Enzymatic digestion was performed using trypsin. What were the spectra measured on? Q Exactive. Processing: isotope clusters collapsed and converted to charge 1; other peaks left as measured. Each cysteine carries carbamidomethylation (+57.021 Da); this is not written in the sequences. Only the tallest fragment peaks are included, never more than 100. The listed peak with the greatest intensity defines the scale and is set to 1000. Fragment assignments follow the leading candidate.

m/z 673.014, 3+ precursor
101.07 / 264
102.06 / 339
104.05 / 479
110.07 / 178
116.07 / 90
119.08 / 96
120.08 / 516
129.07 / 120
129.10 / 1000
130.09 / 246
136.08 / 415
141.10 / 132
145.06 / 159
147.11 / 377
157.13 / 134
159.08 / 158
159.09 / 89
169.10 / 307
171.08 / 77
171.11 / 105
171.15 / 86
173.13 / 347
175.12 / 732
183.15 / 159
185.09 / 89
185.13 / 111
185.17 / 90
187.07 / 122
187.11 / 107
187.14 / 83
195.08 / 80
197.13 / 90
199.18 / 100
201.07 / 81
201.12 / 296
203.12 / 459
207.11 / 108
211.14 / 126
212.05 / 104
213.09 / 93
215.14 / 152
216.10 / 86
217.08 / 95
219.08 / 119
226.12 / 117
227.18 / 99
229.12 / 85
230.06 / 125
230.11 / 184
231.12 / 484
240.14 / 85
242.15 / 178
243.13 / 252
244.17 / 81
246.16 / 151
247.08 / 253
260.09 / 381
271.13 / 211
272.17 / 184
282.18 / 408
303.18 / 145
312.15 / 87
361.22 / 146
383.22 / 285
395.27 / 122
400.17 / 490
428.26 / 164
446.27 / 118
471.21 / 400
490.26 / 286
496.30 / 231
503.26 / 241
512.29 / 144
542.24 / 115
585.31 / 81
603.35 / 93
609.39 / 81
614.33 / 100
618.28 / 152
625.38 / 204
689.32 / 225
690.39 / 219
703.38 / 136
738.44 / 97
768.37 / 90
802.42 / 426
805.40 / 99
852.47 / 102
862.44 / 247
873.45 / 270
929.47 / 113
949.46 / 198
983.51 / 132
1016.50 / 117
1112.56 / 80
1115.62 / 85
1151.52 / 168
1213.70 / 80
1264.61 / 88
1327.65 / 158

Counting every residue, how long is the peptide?
It contains 19 residues.

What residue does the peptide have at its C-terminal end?
The residue is arginine (R).

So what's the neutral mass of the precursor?
A neutral mass of 2016.020 Da follows from (m/z − 1.00728) × 3.

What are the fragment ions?
175.12: y1, 361.22: y3, 490.26: y4, 603.35: y5, 805.40: y7, 862.44: y8, 949.46: y9, 1151.52: y11, 231.12: b2, 512.29: b5, 625.38: b6, 1327.65: b13, 203.12: a2, 260.09: internal DSG, 282.18: internal IPA, 395.27: internal IPAL, 101.07: imm. Q, 102.06: imm. E, 104.05: imm. M

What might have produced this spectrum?
  MVIPALIQSDSGDSIEVSR 99%

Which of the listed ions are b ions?
b2, b5, b6 and b13.

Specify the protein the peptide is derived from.
HEAT repeat-containing protein 1 (HEATR1, Q9H583), residues 1352 to 1370.